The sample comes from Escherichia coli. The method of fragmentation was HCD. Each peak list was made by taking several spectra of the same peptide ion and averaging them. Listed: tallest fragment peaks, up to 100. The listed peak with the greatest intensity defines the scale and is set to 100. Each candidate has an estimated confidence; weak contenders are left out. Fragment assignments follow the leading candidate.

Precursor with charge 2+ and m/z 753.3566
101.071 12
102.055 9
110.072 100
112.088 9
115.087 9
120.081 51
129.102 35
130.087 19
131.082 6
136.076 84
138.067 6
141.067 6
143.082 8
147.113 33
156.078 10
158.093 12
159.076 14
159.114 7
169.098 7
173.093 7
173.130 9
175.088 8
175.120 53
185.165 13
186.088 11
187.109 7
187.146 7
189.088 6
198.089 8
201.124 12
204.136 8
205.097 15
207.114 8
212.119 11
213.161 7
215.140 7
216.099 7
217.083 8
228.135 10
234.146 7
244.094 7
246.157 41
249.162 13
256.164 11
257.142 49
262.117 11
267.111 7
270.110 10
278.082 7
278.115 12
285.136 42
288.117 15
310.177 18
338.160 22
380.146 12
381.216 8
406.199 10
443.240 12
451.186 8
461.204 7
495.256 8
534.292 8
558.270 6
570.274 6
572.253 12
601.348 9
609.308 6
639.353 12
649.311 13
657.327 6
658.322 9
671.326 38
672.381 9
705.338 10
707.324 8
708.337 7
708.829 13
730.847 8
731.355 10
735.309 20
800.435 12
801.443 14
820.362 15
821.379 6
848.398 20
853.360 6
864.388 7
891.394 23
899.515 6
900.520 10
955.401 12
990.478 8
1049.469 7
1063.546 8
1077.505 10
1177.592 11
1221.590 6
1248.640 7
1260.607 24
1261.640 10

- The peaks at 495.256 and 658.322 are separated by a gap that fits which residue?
  Here the gap is 163.066, a match for tyrosine (Y) with its residue mass of 163.063.

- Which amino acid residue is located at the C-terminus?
  Lysine, symbol K.

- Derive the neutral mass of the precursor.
  In daltons, 1504.699, from (m/z − 1.00728) × 2.

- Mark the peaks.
  110.072 Imm-H
136.076 Imm-Y
120.081 Imm-F
257.142 a(2)
285.136 b(2)
129.102 y(1)-H2O
147.113 y(1)
338.160 b(3)-H2O
735.309 b(6)
848.398 b(7)
130.087 y(1)-NH3
310.177 y(2)
288.117 int(ASE)
572.253 b(5)
380.146 int(SEY)
270.110 int(ASE-H2O)
406.199 int(EYI)
658.322 y(5)
102.055 Imm-E
495.256 y(4)
707.324 a(6)
381.216 y(3)
451.186 int(ASEY)
708.337 a(6) isotope
1221.590 y(10)

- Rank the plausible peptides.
  #1 HFASEYIYNAYK 0.99

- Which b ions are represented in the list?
  b2, b5, b6 and b7.

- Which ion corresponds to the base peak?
  m/z 110.072 is due to Imm-H, that is, the immonium ion of histidine.